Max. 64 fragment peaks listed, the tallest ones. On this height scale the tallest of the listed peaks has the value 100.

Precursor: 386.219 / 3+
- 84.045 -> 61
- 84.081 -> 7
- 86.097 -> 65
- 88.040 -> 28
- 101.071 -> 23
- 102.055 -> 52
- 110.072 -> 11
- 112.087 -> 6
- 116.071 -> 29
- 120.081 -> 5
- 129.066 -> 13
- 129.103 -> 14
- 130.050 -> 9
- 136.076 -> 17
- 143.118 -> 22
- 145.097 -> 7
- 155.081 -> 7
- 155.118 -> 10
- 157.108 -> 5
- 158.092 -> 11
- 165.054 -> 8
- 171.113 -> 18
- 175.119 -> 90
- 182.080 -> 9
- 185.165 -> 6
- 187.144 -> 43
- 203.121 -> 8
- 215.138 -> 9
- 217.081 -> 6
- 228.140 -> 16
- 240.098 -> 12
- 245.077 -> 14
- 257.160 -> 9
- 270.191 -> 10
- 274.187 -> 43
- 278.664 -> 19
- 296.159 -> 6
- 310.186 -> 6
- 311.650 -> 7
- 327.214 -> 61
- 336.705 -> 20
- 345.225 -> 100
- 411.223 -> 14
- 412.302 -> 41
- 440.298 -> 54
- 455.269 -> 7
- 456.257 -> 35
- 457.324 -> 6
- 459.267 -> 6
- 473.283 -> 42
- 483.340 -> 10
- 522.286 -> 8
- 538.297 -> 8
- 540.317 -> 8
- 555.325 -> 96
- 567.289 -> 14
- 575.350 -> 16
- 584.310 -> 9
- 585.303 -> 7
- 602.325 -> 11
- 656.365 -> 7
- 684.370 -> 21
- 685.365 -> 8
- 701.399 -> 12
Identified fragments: 175.119 is y1 +R; 274.187 is y2 +V; 345.225 is y3 +A; 473.283 is y4 +Q; 602.325 is y5 +E; 270.191 is b2 +RL; 327.214 is b3 +G; 440.298 is b4 +L; 555.325 is b5 +D; 684.370 is b6 +E; 157.108 is y1-H2O; 158.092 is y1-NH3; 257.160 is y2-NH3; 456.257 is y4-NH3; 584.310 is y5-H2O; 585.303 is y5-NH3; 310.186 is b3-NH3; 538.297 is b5-NH3; 412.302 is a4; 143.118 is internal LG-CO; 171.113 is internal LG; 217.081 is internal DE-CO; 245.077 is internal DE; 84.045 is E-H2O immonium; 86.097 is L/I immonium; 88.040 is D immonium; 101.071 is Q immonium; 102.055 is E immonium; 112.087 is R-NH3 immonium
Candidate peptides:
1) RLGLDEQAVR (prob. 0.99)
Modifications: none; Formula: C48H85N17O16; Calculated mass: 1155.6360 Da; Share of listed intensity explained: 70%; Bonds covered: 8 of 9; Protein match: Acyl-CoA transferases/carnitine dehydratase (FRAAL4675, Q0RGR9); Location: 506-515; Precursor neutral mass: 1155.635 Da; Residues whose order the peaks leave open: R1-L2

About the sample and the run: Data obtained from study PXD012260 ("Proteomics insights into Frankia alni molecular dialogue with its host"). organism=Frankia alni ACN14a. Conditions of this sample: strain: ACN14a. The protease used was trypsin. Spectrometer: Q Exactive.